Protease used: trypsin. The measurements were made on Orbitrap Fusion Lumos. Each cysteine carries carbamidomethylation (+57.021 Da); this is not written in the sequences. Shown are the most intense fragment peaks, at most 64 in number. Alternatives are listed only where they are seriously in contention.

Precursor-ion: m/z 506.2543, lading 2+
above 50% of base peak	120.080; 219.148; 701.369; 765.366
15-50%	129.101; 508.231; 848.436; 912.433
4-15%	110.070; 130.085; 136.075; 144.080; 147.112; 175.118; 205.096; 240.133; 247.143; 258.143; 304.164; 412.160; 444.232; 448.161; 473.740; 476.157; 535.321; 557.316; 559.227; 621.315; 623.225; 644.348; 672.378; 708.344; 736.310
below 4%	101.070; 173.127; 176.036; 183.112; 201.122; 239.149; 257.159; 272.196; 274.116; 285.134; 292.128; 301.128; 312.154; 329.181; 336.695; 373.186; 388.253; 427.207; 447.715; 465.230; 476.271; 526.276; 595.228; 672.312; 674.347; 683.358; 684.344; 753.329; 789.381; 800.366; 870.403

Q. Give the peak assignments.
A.
175.12,y1 +R
508.23,y3 +WM[Oxidation]
621.32,y4 +I
708.34,y5 +S
765.37,y6 +G
912.43,y7 +F
247.14,b2 +VF
304.16,b3 +G
444.23,y3-CH4SO
557.32,y4-CH4SO
644.35,y5-CH4SO
701.37,y6-CH4SO
848.44,y7-CH4SO
447.72,y7-H2O^2
373.19,b4-H2O
219.15,a2
173.13,int SI-CO
183.11,int SI-H2O
201.12,int SI
205.10,int FG
240.13,int GSI-H2O
258.14,int GSI
274.12,int FGS-H2O
292.13,int FGS
120.08,imm. F

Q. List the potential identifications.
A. VFGSIWM[Oxidation]R
ID confidence: 99%

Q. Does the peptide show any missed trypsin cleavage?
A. No site was missed.

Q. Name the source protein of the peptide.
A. DUF1761 domain-containing protein (Fjoh_1864, A5FIS3), residues 27 to 34.